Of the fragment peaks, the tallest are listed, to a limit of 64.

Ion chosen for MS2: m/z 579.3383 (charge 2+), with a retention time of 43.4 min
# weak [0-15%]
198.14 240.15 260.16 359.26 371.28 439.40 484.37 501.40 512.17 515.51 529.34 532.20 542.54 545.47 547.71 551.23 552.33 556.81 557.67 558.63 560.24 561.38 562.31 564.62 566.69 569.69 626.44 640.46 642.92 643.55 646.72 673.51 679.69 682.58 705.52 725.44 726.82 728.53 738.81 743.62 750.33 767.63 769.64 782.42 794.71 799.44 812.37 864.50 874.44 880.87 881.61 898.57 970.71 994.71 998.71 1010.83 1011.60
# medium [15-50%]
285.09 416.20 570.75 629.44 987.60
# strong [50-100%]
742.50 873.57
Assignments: 873.57 (y8); 742.50 (y7); 416.20 (b3); 629.44 (y6); 570.75 (precursor-H2O²⁺); 285.09 (b2); 987.60 (y9); 515.51 (y5); 529.34 (b4); 260.16 (y2); 512.17 (b4-NH3); 881.61 (b8-NH3); 782.42 (b7-NH3); 898.57 (b8); 799.44 (b7); 1011.60 (b9); 359.26 (y3); 874.44 (y8 iso1); 743.62 (y7 iso1); 501.40 (a4)
Assignment: (+57.02)-LNMLNVGVIK
Chance of being right: 0.55
Also possible: anything else (prob. 0.45)
Observed mass: 1156.662 Da

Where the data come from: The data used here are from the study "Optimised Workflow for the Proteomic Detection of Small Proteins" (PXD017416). Sample: Bacillus subtilis subsp. subtilis str. 168. Sample conditions: strain: 168 trp+; material: cells (intracellular proteins); extract: Lys-C digest; method: LTQ Orbitrap Elite, CID. Fragmentation was done with CID. Fragment masses are of low resolution, good to about 0.5 m/z.